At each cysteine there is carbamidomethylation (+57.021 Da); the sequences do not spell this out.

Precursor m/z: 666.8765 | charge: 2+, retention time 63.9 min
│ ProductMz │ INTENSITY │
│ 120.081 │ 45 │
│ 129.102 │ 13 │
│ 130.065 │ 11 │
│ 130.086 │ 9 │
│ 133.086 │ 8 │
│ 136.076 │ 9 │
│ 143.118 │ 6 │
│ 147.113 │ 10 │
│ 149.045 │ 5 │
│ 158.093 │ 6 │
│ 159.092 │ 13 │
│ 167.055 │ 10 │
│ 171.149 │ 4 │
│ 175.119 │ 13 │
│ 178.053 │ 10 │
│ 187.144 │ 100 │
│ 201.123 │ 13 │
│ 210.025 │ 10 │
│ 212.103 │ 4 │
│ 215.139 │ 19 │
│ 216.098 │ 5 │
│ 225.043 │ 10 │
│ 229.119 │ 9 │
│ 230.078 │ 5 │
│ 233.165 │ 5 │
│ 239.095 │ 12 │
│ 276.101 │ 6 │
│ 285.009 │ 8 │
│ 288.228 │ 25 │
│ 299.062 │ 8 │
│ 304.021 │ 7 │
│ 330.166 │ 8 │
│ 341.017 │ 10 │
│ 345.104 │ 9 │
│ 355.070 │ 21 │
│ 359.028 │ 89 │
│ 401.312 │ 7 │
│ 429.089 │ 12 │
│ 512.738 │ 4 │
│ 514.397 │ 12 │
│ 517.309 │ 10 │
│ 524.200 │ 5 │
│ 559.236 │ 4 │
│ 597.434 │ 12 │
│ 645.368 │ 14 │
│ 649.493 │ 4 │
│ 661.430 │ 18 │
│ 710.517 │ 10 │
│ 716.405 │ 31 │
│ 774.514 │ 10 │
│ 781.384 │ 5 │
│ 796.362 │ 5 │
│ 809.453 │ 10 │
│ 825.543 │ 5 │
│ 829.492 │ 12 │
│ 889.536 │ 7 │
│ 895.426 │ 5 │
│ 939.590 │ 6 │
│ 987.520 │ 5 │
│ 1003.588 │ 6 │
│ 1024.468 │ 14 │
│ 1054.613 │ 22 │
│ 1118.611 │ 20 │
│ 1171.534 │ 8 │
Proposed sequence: LNEFLAQTLQR
Estimated probability: 75%
Other contenders: n/a
Observed mass: 1331.738 Da
What each peak is:
imm. F: 120.081
y1-NH3: 158.093
y1: 175.119
y4: 517.309
y5: 645.368
y6: 716.405
y7: 829.492

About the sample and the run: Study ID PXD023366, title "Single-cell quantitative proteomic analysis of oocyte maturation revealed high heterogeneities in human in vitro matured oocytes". The sample under study is from Homo sapiens. Experimental condition: material: oocyte (single cell); time: metaphase II; treatment: in vitro maturation. Digestion protease: trypsin. Peptides were fragmented with HCD and the spectra were recorded on Q Exactive HF.